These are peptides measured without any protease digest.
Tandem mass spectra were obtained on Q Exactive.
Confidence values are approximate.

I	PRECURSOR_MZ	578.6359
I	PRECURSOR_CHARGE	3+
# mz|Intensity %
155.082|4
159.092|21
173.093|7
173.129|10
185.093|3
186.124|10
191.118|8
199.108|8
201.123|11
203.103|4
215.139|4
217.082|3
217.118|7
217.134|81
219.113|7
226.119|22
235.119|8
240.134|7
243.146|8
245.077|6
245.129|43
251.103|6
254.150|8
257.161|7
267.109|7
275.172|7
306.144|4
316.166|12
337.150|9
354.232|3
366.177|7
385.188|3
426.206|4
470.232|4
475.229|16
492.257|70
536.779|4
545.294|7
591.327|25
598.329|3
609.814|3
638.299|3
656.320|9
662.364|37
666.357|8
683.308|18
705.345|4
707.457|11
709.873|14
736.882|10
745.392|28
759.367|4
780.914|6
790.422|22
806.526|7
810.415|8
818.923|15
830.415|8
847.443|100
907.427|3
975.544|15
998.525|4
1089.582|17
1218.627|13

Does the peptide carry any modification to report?
No, none.

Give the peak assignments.
ion	m/z
y4	492.26
y5 +V	591.33
y6 +A	662.36
y7 +Q	790.42
y8 +G	847.44
y9 +K	975.54
y10 +N	1089.58
y10 2+	545.29
y11 +E	1218.63
y11 2+	609.81
y12 2+ +L	666.36
y13 2+ +S	709.87
y14 2+ +A	745.39
y15 2+ +F	818.92
b2 +PF	245.13
b3 +A	316.17
b7	759.37
b10 2+ +KGQ	536.78
y4-NH3	475.23
y8-NH3	830.42
y14-NH3 2+	736.88
y15-NH3 2+	810.42
b4-H2O	385.19
a2	217.13
internal-SL-CO	173.13
internal-KG	186.12
internal-FA-CO	191.12
internal-SL	201.12
internal-FA	219.11
internal-NK	243.15
internal-FAS	306.14

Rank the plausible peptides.
PFASLENKGQAVPRGY
ID confidence: very high, 99%
Other contenders: none

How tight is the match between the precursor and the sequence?
By calculation the m/z is 578.6372, which means an error of -2.2 ppm.